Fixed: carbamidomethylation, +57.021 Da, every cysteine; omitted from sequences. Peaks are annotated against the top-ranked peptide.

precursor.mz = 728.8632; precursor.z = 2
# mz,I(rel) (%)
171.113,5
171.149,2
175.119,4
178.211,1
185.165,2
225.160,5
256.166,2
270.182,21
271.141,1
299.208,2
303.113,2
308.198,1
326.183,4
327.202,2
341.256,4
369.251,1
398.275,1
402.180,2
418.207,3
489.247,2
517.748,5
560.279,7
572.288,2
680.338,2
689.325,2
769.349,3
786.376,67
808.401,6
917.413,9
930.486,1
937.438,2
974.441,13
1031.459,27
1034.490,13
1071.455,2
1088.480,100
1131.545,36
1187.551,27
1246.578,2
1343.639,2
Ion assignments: 175.119 [y1 +R], 418.207 [y4 +GGE], 489.247 [y5 +A], 560.279 [y6 +A], 689.325 [y7 +E], 786.376 [y8 +P], 917.413 [y9 +M], 974.441 [y10 +G], 1031.459 [y11 +G], 1088.480 [y12 +G], 1187.551 [y13 +V], 1343.639 [y15 +GV], 171.113 [b2 +LG], 270.182 [b3 +V], 369.251 [b4 +V], 769.349 [y8-NH3], 1071.455 [y12-NH3], 341.256 [a4], 256.166 [int GVV], 271.141 [int VGGG], 303.113 [int GGGM]
Interpretation: LGVVGGGMPEAAGGER
Chance of being right: 0.99
Molecular formula: C60H101N19O21S
Theoretical neutral mass: 1455.7140 Da
Precursor error: -1.5 ppm
Neutral mass: 1455.712 Da

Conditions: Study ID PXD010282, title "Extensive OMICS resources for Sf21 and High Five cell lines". The study covers Spodoptera frugiperda and Trichoplusia ni. Sample conditions: strain: High Five; material: cells; extract: tryptic peptides, high pH reversed-phase prefractionated; method: MaxQuant Andromeda peak list, HCD FTMS. Digestion enzyme: trypsin. Multiply charged fragments may be listed at their singly charged m/z, since the data were charge-deconvoluted.